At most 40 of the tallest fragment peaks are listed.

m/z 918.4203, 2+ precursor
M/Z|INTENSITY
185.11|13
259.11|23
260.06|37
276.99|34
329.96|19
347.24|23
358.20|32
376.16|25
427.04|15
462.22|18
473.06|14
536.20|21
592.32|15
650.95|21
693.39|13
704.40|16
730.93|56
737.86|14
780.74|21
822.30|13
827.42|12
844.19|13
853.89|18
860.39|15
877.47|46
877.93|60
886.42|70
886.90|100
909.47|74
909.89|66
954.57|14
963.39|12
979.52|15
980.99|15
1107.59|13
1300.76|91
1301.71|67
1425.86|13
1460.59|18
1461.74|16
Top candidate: EM(+15.99)VC(+57.02)PSHQFLEDSIK, 99%
Molecular formula: C78H122N20O27S2
Theoretical neutral mass: 1834.8230 Da
Precursor error: +1.7 ppm
Intensity explained: 51%
Cleavages seen: 9 of 14
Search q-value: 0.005
Labelled peaks: 1300.76 y11, 909.47 precursor-H2O^2, 1301.71 y11 13C, 730.93 y12^2, 260.06 y2, 276.99 b2, 358.20 b3-H2O, 376.16 b3, 347.24 y3, 259.11 b2-H2O, 650.95 y11^2, 536.20 b4, 462.22 y4, 853.89 y14^2, 1460.59 y12, 1461.74 y12 13C, 704.40 y6, 979.52 y8

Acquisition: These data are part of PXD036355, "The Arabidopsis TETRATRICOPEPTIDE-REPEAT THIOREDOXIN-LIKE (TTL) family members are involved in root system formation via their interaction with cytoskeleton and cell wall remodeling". The sample is from Arabidopsis thaliana. Sample conditions: material: seedlings (2-week-old); extract: anti-GFP immunoprecipitate. Peptides were produced with trypsin as the protease. Acquisition was done on Orbitrap Fusion. Fragment masses are of low resolution, good to about 0.5 m/z.